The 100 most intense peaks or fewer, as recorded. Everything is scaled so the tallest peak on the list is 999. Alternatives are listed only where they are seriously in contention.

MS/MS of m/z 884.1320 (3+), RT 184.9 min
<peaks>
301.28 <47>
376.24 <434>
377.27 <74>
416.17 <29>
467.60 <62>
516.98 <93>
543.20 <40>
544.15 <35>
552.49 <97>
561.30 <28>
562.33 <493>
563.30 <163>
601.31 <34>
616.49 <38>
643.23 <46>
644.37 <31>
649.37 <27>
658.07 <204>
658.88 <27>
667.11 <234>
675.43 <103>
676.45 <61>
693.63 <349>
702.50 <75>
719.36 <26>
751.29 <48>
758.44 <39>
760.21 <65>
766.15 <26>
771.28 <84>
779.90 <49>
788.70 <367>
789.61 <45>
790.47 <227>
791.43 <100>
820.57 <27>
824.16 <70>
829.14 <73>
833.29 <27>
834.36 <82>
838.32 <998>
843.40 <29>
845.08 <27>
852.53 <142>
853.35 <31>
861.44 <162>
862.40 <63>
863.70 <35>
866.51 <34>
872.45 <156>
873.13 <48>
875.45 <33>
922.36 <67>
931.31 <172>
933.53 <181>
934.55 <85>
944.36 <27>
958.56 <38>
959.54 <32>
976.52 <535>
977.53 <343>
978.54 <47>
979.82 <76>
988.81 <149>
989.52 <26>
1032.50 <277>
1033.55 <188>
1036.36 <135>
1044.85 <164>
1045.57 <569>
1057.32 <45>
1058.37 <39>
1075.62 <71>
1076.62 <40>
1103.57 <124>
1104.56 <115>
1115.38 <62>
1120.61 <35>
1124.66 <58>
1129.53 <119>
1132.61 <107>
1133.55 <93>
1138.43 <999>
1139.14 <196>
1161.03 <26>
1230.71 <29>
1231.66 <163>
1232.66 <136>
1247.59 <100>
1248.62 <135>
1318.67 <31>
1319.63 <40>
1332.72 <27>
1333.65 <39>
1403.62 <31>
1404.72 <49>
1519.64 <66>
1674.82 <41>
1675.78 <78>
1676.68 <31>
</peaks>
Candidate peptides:
* [+229.1629]-APTGYDVVAQTADGVDADLWK[+229.1629], 99%
Bond coverage: 17 of 20; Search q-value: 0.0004; Observed mass: 2649.374 Da; Stretches of unproven order: P2-Y5
Peak assignments:
b1 301.28
y1 376.24
y1 iso1 377.27
b8^2 516.98
b9^2 552.49
y2 562.33
y2 iso1 563.30
b10^2 616.49
b11-H2O^2 658.07
b11^2 667.11
y3 675.43
b12-H2O^2 693.63
b5 719.36
b14^2 788.70
y4 790.47
y4 iso1 791.43
b6 834.36
b15^2 838.32
y5 861.44
y5 iso1 862.40
b17^2 931.31
b7 933.53
b7 iso1 934.55
y6 976.52
y6 iso1 977.53
b18^2 988.81
b8 1032.50
b8 iso1 1033.55
b19^2 1044.85
y7 1075.62
b9 1103.57
b20-H2O^2 or b20-NH3^2 1129.53
y8 1132.61
y8 iso1 1133.55
b20^2 1138.43
b10 1231.66
b10 iso1 1232.66
y9 1247.59
y10 1318.67
b11 1332.72
b12 1403.62
b15 1674.82

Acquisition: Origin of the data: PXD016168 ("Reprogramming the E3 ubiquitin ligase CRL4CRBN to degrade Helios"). The sample under study is from Homo sapiens. Recorded for this sample: run type: fraction series; strain: Jurkat; material: cells; health: T-cell acute lymphoblastic leukemia cell line; time: 4 hours; tmt channels: vehicle (DMSO) x3, ALV1 1 µM, ALV2 1 µM; fraction: 2. For digestion, trypsin was used. Note that the data were acquired on Orbitrap Fusion Lumos with CID fragmentation. Fragment masses are of low resolution, good to about 0.5 m/z.